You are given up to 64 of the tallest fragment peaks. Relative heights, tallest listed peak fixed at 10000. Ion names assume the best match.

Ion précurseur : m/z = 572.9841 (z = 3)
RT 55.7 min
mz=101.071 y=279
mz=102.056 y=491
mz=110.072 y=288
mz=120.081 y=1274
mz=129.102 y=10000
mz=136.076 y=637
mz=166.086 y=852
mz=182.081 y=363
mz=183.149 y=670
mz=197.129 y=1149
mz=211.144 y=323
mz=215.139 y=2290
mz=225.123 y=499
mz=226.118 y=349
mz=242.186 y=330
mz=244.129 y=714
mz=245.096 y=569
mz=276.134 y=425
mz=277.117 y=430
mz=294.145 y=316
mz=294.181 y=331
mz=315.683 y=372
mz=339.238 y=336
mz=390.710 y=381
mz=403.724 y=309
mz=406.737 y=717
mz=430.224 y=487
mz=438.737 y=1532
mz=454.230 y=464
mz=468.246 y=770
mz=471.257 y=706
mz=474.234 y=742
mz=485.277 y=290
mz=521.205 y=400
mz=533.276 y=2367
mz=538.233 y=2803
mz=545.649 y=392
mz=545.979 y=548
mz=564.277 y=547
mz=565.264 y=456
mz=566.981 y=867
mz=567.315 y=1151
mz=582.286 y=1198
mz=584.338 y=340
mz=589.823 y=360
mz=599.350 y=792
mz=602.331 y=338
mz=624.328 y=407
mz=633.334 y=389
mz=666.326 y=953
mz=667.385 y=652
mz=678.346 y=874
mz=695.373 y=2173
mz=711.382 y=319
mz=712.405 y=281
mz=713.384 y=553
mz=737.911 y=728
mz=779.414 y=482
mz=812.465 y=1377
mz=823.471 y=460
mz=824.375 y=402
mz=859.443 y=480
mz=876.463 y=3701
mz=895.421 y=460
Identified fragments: 166.086 -> y1 +F | 294.145 -> y2 +Q | 538.233 -> y4 +PM(+15.99) | 666.326 -> y5 +K | 779.414 -> y6 +I | 876.463 -> y7 +P | 438.737 -> y7++ | 737.911 -> y12++ | 713.384 -> b6 | 712.405 -> b12++ | 276.134 -> y2-H2O | 277.117 -> y2-NH3 | 474.234 -> y4-CH4SO | 521.205 -> y4-NH3 | 602.331 -> y5-CH4SO | 812.465 -> y7-CH4SO | 859.443 -> y7-NH3 | 406.737 -> y7-CH4SO++ | 430.224 -> y7-NH3++ | 225.123 -> b2-H2O | 468.246 -> b4-H2O | 582.286 -> b5-H2O | 695.373 -> b6-H2O | 823.471 -> b7-H2O | 102.056 -> a1 | 215.139 -> a2 | 566.981 -> prec-H2O+++ | 567.315 -> prec-NH3+++ | 183.149 -> int PI-CO | 211.144 -> int PI | 242.186 -> int LK | 244.129 -> int DK | 245.096 -> int PM(+15.99) | 339.238 -> int LKP | 471.257 -> int LDKN | 711.382 -> int PIKPM(+15.99)Q | 101.071 -> Q immonium | 120.081 -> F immonium
Candidate: ELDKNLKPIKPM(+15.99)QF - 99%
Mods: oxidation on M12
Formula: C78H129N19O22S
Observed mass: 1715.930 Da
Order not shown by the fragments: E1-L2, D3-L6, P11-M12

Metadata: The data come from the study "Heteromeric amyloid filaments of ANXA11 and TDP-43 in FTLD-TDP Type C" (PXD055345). The sample was sourced from Homo sapiens. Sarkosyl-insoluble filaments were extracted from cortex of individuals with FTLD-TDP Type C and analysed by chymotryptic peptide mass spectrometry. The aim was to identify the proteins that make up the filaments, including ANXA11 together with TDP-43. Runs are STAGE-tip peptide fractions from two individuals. The sample: material: prefrontal cortex, sarkosyl-insoluble filament extract; clinical group: FTLD-TDP type C; extract: sarkosyl-insoluble, chymotrypsin digest; fraction: 4. Protein cleavage by chymotrypsin. The peptide ions were fragmented by HCD; the mass spectrometer was Q Exactive Plus.